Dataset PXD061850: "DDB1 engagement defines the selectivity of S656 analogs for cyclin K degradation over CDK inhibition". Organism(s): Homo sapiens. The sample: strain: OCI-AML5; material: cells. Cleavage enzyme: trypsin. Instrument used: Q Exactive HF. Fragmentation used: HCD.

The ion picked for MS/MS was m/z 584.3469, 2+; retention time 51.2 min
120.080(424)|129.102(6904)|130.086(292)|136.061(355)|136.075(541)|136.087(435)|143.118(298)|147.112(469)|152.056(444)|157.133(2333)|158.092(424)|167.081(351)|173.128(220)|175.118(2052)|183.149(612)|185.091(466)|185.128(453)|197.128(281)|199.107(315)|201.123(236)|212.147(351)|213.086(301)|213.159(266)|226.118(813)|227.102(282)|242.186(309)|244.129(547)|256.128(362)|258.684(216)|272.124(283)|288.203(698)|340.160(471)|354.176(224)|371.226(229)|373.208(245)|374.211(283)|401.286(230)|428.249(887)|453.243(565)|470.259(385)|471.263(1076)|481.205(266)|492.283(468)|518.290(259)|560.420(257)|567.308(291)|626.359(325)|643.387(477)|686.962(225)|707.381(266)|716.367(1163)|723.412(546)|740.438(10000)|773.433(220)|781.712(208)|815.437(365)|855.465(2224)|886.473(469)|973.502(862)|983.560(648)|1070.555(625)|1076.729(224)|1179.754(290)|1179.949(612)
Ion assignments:
157.133 → a2
158.092 → y1-NH3
175.118 → y1
185.091 → int(DP-CO)
185.128 → b2
213.086 → int(DP)
242.186 → int(LK)
244.129 → int(KD)
288.203 → y2
340.160 → int(PNQ)
401.286 → y3
428.249 → b4
453.243 → int(PNQL)
492.283 → y8^2
626.359 → y5-NH3
643.387 → y5
723.412 → y6-NH3
740.438 → y6
855.465 → y7
983.560 → y8
Putative peptide: ALKDPNQLIR, 0.99
Explained intensity: 51%
Cleavages seen: 7 of 9
Organism: Homo sapiens